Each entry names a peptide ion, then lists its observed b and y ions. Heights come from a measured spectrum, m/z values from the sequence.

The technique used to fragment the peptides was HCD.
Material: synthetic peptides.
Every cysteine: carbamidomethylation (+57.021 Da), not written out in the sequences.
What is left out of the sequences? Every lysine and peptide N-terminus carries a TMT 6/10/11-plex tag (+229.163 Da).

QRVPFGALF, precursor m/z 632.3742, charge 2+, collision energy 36
166.09 <0.22> [y1]
279.17 <0.21> [y2]
355.73 <0.04> [b4²⁺]
358.23 <0.07> [b1]
429.26 <0.09> [b5²⁺]
457.77 <0.43> [b6²⁺]
493.29 <1.00> [b7²⁺]
514.33 <0.20> [b2]
549.83 <0.47> [b8²⁺]
613.40 <0.09> [b3]
651.35 <0.13> [y6]
750.42 <0.03> [y7]
857.52 <0.05> [b5]
906.52 <0.06> [y8]
914.54 <0.21> [b6]
985.58 <0.44> [b7]
1098.66 <0.05> [b8]

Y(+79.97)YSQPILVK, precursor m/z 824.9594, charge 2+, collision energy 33
376.28 <0.93> [y1]
473.20 <0.32> [b1]
475.34 <0.45> [y2]
588.43 <0.40> [y3]
636.26 <0.24> [b2]
701.51 <0.06> [y4]
723.30 <0.14> [b3]
798.57 <1.00> [y5]
851.35 <0.74> [b4]
926.62 <0.07> [y6]
948.41 <0.03> [b5]
1013.66 <0.16> [y7]
1061.49 <0.20> [b6]
1174.57 <0.22> [b7]
1176.72 <0.14> [y8]
1273.64 <0.23> [b8]

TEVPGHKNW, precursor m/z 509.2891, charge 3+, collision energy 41
205.10 <0.03> [y1]
319.14 <0.02> [y2]
331.22 <0.11> [b1]
407.23 <0.04> [y4²⁺]
425.73 <0.04> [b6²⁺]
460.26 <1.00> [b2]
484.27 <0.05> [y6²⁺]
559.33 <0.72> [b3]
604.36 <0.02> [b7²⁺]
656.38 <0.08> [b4]
661.39 <0.01> [b8²⁺]
676.40 <0.20> [y3]
713.40 <0.52> [b5]
813.46 <0.03> [y4]
850.46 <0.02> [b6]
870.48 <0.05> [y5]
967.53 <0.05> [y6]

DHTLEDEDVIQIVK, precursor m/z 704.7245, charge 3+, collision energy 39
238.18 <0.01> [y2²⁺]
241.63 <0.01> [b2²⁺]
292.16 <0.09> [b3²⁺]
345.20 <0.07> [b1]
348.70 <0.06> [b4²⁺]
376.28 <0.43> [y1]
413.22 <0.16> [b5²⁺]
470.73 <0.29> [b6²⁺]
475.34 <0.64> [y2]
482.26 <0.12> [b2]
535.25 <0.12> [b7²⁺]
583.30 <0.13> [b3]
588.43 <0.34> [y3]
592.77 <1.00> [b8²⁺]
642.30 <0.07> [b9²⁺]
696.39 <0.13> [b4]
716.49 <0.24> [y4]
825.43 <0.08> [b5]
829.57 <0.09> [y5]
940.46 <0.07> [b6]
1069.50 <0.02> [b7]
1184.53 <0.20> [b8]
1283.60 <0.05> [b9]

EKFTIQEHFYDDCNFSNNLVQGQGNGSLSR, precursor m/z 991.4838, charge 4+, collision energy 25
175.12 <0.06> [y1]
262.15 <0.08> [y2]
375.24 <0.03> [y3]
462.27 <0.06> [y4]
502.25 <0.11> [y10²⁺]
519.29 <0.08> [y5]
551.78 <0.06> [y11²⁺]
633.00 <0.03> [b11³⁺]
633.33 <0.08> [y6]
671.34 <0.03> [b12³⁺]
690.35 <0.28> [y7]
736.42 <0.06> [b8²⁺]
762.70 <0.11> [b14³⁺]
809.95 <0.03> [b9²⁺]
811.72 <0.14> [b15³⁺]
818.41 <0.11> [y8]
839.42 <0.03> [y16²⁺]
840.74 <0.08> [b16³⁺]
875.43 <0.61> [y9]
878.75 <0.11> [b17³⁺]
891.48 <0.03> [b10²⁺]
916.76 <0.75> [b18³⁺]
954.46 <1.00> [b19³⁺]
976.46 <0.06> [y18²⁺]
987.48 <0.83> [b20³⁺]
1003.49 <0.83> [y10]
1006.51 <0.08> [b12²⁺]
1030.17 <0.14> [b21³⁺]
1049.17 <0.06> [b22³⁺]
1086.53 <0.08> [b13²⁺]
1091.86 <0.06> [b23³⁺]
1102.56 <0.44> [y11]
1143.55 <0.11> [b14²⁺]
1215.64 <0.11> [y12]
1217.08 <0.11> [b15²⁺]
1260.60 <0.08> [b16²⁺]
1317.62 <0.06> [b17²⁺]
1374.64 <0.06> [b18²⁺]
1431.18 <0.08> [b19²⁺]
1480.72 <0.08> [b20²⁺]

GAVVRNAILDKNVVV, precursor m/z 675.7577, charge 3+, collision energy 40
118.09 <0.02> [y1]
217.15 <0.06> [y2]
287.19 <0.05> [b1]
356.74 <0.21> [b5²⁺]
358.23 <0.12> [b2]
413.76 <0.13> [b6²⁺]
449.28 <0.10> [b7²⁺]
457.30 <0.37> [b3]
505.82 <0.12> [b8²⁺]
556.37 <0.26> [b4]
562.36 <0.11> [b9²⁺]
619.87 <1.00> [b10²⁺]
787.52 <0.29> [y5]
798.50 <0.04> [b11²⁺]
826.51 <0.24> [b6]
855.52 <0.09> [b12²⁺]
902.55 <0.09> [y6]
1010.63 <0.07> [b8]
1015.63 <0.14> [y7]
1123.71 <0.03> [b9]
1128.72 <0.04> [y8]
1199.76 <0.04> [y9]
1238.74 <0.11> [b10]

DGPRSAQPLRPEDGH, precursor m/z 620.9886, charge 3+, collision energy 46
156.08 <1.00> [y1]
213.10 <0.37> [y2]
328.13 <0.20> [y3]
328.19 <0.22> [b4²⁺]
345.20 <0.69> [b1]
371.71 <0.04> [b5²⁺]
402.22 <0.41> [b2]
407.22 <0.12> [b6²⁺]
471.25 <0.59> [b7²⁺]
519.78 <0.17> [b8²⁺]
554.22 <0.24> [y5]
576.32 <0.17> [b9²⁺]
681.85 <0.06> [y12²⁺]
710.32 <0.05> [y6]
758.88 <0.14> [y14²⁺]
813.44 <0.07> [b6]
920.46 <0.23> [y8]
941.50 <0.07> [b7]
1206.59 <0.05> [y11]

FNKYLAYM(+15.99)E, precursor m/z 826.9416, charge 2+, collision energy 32
148.06 <0.02> [y1]
295.10 <0.15> [y2]
377.24 <0.09> [b1]
458.16 <0.05> [y3]
491.28 <0.05> [b2]
506.31 <0.32> [b4²⁺]
562.85 <0.65> [b5²⁺]
598.37 <1.00> [b6²⁺]
679.90 <0.65> [b7²⁺]
753.41 <0.09> [b8²⁺]
848.54 <0.04> [b3]
1011.60 <0.06> [b4]
1124.69 <0.06> [b5]
1195.72 <0.07> [b6]
1276.64 <0.01> [y8]
1358.79 <0.02> [b7]

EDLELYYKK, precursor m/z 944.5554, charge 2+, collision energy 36
359.21 <0.22> [b1]
376.28 <1.00> [y1]
474.24 <0.69> [b2]
530.33 <0.10> [y4²⁺]
587.32 <0.14> [b3]
707.94 <0.19> [y7²⁺]
716.37 <0.48> [b4]
733.53 <0.29> [y2]
756.92 <0.15> [b8²⁺]
829.45 <0.35> [b5]
896.60 <0.31> [y3]
992.51 <0.29> [b6]
1059.66 <0.35> [y4]
1155.58 <0.12> [b7]
1172.74 <0.25> [y5]
1414.87 <0.15> [y7]

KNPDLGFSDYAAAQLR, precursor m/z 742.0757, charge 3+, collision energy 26
175.12 <0.09> [y1]
288.20 <0.02> [y2]
294.22 <0.02> [b1²⁺]
351.24 <0.12> [b2²⁺]
416.26 <0.02> [y3]
457.28 <1.00> [b4²⁺]
487.30 <0.04> [y4]
513.82 <0.22> [b5²⁺]
542.33 <0.18> [b6²⁺]
558.34 <0.06> [y5]
587.43 <0.02> [b1]
599.80 <0.02> [y11²⁺]
615.87 <0.21> [b7²⁺]
629.37 <0.09> [y6]
659.38 <0.10> [b8²⁺]
701.47 <0.03> [b2]
716.90 <0.44> [b9²⁺]
762.38 <0.03> [y14²⁺]
792.44 <0.22> [y7]
798.43 <0.12> [b10²⁺]
833.95 <0.14> [b11²⁺]
869.46 <0.11> [b12²⁺]
904.98 <0.07> [b13²⁺]
907.46 <0.08> [y8]
913.55 <0.03> [b4]
969.01 <0.07> [b14²⁺]
994.50 <0.15> [y9]
1025.55 <0.07> [b15²⁺]
1141.56 <0.05> [y10]
1198.59 <0.13> [y11]
1311.67 <0.23> [y12]
1523.75 <0.04> [y14]

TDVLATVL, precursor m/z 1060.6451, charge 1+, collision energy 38
331.22 <0.08> [b1]
446.24 <1.00> [b2]
545.31 <0.49> [b3]
658.40 <0.39> [b4]
729.43 <0.26> [b5]
830.48 <0.10> [b6]
929.55 <0.01> [b7]

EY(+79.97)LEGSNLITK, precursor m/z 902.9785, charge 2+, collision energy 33
359.21 <0.42> [b1]
376.28 <0.71> [y1]
477.32 <1.00> [y2]
590.41 <0.35> [y3]
602.24 <0.24> [b2]
703.49 <0.16> [y4]
715.33 <0.19> [b3]
817.53 <0.13> [y5]
844.37 <0.40> [b4]
901.39 <0.13> [b5]
961.59 <0.34> [y7]
988.42 <0.04> [b6]
1090.63 <0.14> [y8]
1102.47 <0.15> [b7]
1203.71 <0.07> [y9]
1215.55 <0.19> [b8]
1328.63 <0.17> [b9]
1429.68 <0.04> [b10]
1446.74 <0.06> [y10]

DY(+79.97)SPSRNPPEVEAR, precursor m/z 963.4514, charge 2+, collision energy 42
175.12 <0.94> [y1]
246.16 <1.00> [y2]
345.20 <0.49> [b1]
375.20 <0.08> [y3]
474.27 <0.27> [y4]
588.23 <0.12> [b2]
626.33 <0.10> [y11²⁺]
669.84 <0.10> [y12²⁺]
675.26 <0.22> [b3]
700.36 <0.18> [y6]
791.36 <0.11> [y13²⁺]
797.42 <0.82> [y7]
876.40 <0.08> [b13²⁺]
911.46 <0.19> [y8]
1015.44 <0.07> [b6]
1129.49 <0.15> [b7]